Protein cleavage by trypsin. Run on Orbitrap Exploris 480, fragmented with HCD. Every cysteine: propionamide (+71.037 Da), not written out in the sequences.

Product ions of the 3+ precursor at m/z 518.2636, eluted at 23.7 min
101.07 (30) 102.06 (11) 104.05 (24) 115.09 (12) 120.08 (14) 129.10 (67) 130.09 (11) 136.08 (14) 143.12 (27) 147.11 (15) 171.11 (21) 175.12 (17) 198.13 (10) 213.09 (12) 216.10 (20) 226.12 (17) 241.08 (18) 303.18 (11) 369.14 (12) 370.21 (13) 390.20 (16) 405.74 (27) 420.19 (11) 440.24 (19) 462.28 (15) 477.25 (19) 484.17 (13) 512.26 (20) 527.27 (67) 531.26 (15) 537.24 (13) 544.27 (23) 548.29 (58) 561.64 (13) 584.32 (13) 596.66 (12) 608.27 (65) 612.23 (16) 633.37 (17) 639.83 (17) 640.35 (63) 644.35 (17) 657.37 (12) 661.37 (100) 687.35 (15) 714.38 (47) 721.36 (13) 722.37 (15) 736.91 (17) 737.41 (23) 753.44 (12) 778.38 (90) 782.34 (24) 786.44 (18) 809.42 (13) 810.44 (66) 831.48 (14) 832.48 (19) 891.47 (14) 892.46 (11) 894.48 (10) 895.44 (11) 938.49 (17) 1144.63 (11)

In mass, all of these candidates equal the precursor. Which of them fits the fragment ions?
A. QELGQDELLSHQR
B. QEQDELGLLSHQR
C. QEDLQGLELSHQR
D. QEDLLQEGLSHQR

Option B: QEQDELGLLSHQR. Matching b and y ions: 6 for A, 9 for B, 5 for C and 5 for D.

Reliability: almost certain, 99%
Annotated peaks: 527.27 (y4), 640.35 (y5), 101.07 (a1), 405.74 (y7 2+), 782.34 (b7-H2O), 512.26 (precursor-H2O 3+), 440.24 (y3), 241.08 (b2-NH3), 639.83 (y11-NH3 2+), 175.12 (y1), 612.23 (b5-H2O), 462.28 (y8 2+), 484.17 (b4-NH3), 584.32 (y10 2+), 369.14 (b3-NH3), 753.44 (y6), 303.18 (y2), 102.06 (immonium E)
Looks chimeric with: KYNAAIIGLAM(+15.99)NEK (3+), giving 147.11 (y1), 390.20 (y3), 477.25 (b4), 537.24 (y4), 548.29 (b5), 608.27 (y5), 661.37 (b6), 721.36 (y6), 778.38 (y7), 831.48 (b8), 891.47 (y8)